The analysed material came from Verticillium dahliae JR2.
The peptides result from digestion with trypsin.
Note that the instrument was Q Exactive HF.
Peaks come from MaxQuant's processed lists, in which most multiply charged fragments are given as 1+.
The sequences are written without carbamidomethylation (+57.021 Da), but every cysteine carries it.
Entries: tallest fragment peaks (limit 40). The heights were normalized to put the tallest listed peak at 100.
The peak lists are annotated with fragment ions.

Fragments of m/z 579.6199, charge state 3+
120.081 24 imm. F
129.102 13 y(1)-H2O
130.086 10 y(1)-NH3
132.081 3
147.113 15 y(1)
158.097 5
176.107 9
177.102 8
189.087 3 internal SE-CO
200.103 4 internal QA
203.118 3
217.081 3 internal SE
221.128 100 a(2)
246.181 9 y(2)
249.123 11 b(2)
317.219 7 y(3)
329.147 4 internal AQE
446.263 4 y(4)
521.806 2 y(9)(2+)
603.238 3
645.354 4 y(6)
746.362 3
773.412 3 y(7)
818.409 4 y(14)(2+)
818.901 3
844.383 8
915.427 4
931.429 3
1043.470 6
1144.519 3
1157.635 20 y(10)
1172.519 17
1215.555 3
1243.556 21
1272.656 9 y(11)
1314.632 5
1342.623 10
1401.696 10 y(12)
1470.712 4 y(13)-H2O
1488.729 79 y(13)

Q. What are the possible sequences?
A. TFSEDDRIQAQEAVK - 99%

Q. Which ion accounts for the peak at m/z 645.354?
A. m/z 645.354 corresponds to y(6), i.e. the last 6 residues (AQEAVK), charge 1+.